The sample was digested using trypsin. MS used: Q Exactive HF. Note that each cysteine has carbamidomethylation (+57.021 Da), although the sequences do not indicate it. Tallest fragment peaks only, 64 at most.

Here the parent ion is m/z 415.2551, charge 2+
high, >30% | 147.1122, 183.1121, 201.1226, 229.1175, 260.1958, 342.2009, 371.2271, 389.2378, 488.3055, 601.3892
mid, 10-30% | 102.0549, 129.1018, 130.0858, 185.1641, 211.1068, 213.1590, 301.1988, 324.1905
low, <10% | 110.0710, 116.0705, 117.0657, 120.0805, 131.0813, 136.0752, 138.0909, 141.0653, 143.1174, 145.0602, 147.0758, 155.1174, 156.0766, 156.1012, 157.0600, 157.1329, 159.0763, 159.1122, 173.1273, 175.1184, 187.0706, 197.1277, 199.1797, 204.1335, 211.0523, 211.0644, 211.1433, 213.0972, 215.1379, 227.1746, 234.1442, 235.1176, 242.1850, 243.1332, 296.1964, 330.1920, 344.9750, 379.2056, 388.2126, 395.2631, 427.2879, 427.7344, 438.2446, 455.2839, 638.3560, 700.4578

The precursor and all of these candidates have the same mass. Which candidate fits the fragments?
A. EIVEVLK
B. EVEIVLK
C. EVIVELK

Result: C, EVIVELK.

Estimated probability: 0.98
Fragment assignments: a1 102.0549, y1-H2O 129.1018, y1-NH3 130.0858, y1 147.1122, int(VI-CO) 185.1641, a2 201.1226, b2-H2O 211.1068, int(VI) 213.1590, int(EL-CO) 215.1379, b2 229.1175, y2-H2O 242.1850, int(EL) 243.1332, y2 260.1958, y5++ 301.1988, b3-H2O 324.1905, b3 342.2009, y3-H2O 371.2271, y3 389.2378, int(IVEL) 455.2839, y4 488.3055, y5 601.3892, y6 700.4578